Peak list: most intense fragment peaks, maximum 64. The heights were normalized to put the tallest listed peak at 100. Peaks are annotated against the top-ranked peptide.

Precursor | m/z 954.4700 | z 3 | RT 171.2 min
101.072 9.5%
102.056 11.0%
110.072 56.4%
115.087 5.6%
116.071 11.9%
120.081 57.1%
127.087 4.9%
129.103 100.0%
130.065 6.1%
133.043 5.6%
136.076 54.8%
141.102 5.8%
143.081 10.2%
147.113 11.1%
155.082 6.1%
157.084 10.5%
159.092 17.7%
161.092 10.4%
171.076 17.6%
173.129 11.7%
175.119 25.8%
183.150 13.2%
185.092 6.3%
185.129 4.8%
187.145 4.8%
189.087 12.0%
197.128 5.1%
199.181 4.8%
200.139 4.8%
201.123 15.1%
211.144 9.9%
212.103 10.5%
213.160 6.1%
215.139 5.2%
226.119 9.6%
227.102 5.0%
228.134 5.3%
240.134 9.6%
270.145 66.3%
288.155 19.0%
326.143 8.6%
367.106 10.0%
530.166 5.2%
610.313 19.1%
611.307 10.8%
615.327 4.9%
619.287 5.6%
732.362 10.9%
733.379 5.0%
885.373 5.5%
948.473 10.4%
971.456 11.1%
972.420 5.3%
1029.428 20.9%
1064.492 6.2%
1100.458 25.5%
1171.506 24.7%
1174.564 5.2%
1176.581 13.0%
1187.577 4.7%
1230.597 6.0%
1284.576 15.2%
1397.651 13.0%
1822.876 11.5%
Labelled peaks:
- y_1 +R, 175.119
- y_4 +FKC[+57.0215], 610.313
- y_6 +C[+57.0215]D, 885.373
- y_7 +S, 972.420
- y_8 +G, 1029.428
- y_9 +A, 1100.458
- y_10 +A, 1171.506
- y_11 +L, 1284.576
- y_12 +L, 1397.651
- y_21^2, 1230.597
- b_2 +ST, 189.087
- b_3 +V, 288.155
- b_13^2, 732.362
- y_17-NH3^2, 971.456
- y_18-NH3^2, 1064.492
- b_2-H2O, 171.076
- b_3-H2O, 270.145
- a_2, 161.092
- prec-NH3^3, 948.473
- internal AA-CO, 115.087
- internal AA, 143.081
- internal TV-CO, 173.129
- internal LA, 185.129
- internal TV, 201.123
- internal PN, 212.103
- internal VL, 213.160
- immonium H, 110.072
- immonium F, 120.081
- immonium C(cam), 133.043
- immonium W, 159.092
Assignment: STVLSLDWHPNNVLLAAGSC[+57.0215]DFKC[+57.0215]R as its M+1 isotope [high, 90%]
Residues the ladder does not order: S1-T2, S5-V13, C20-D21, F22-C24

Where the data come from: The sample originates from Homo sapiens. Recorded for this sample: material: peripheral blood mononuclear cells; treatment: inflammatory stimulation plus dexamethasone; extract: nuclear proteins; method: Q Exactive LC-MS/MS. The proteins were cleaved with trypsin. Fragmented using HCD.